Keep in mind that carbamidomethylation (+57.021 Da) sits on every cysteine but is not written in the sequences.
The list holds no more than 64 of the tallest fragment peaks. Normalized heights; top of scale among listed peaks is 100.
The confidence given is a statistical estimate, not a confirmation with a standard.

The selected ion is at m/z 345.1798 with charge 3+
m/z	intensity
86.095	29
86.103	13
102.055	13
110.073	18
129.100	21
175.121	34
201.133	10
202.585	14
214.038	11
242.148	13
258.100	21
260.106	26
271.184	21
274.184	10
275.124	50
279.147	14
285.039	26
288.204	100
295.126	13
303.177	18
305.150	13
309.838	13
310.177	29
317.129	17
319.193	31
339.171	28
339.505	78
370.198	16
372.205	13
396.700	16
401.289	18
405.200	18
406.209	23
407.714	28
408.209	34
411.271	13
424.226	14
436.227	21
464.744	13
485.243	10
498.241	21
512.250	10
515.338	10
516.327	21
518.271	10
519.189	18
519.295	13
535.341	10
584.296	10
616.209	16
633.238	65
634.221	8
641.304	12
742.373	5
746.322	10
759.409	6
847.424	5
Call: HHEDNLLR 99%
Chemical formula: C43H68N16O14
Precursor mass error: +7.2 ppm
Matched intensity: 46%
Bond coverage: 6 of 7
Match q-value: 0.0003
Species: Homo sapiens
Observed mass: 1032.518 Da
Order taken from the database: none
Matched peaks: 175.121 [y1] | 288.204 [y2] | 401.289 [y3] | 515.338 [y4] | 759.409 [y6] | 275.124 [b2] | 202.585 [b3^2+] | 519.189 [b4] | 260.106 [b4^2+] | 633.238 [b5] | 746.322 [b6] | 742.373 [y6-NH3] | 616.209 [b5-NH3] | 339.171 [precursor-H2O^3+] | 339.505 [precursor-NH3^3+] | 86.095 [imm L/I] | 102.055 [imm E] | 110.073 [imm H]

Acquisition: This sample is of Homo sapiens origin. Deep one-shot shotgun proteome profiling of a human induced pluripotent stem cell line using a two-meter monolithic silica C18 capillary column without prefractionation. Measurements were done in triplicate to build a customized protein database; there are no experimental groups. Tryptic digest of 4 µg cell lysate injected directly onto a 2 m, 100 µm i.d. monolithic silica C18 capillary column; 8 h gradient at 500 nL/min; TripleTOF 5600; triplicate measurements. Conditions of this sample: strain: induced pluripotent stem cell line 606A1, passage 46; material: cell lysate. The peptides come from proteins digested with trypsin. Tandem mass spectra were obtained on TripleTOF 5600.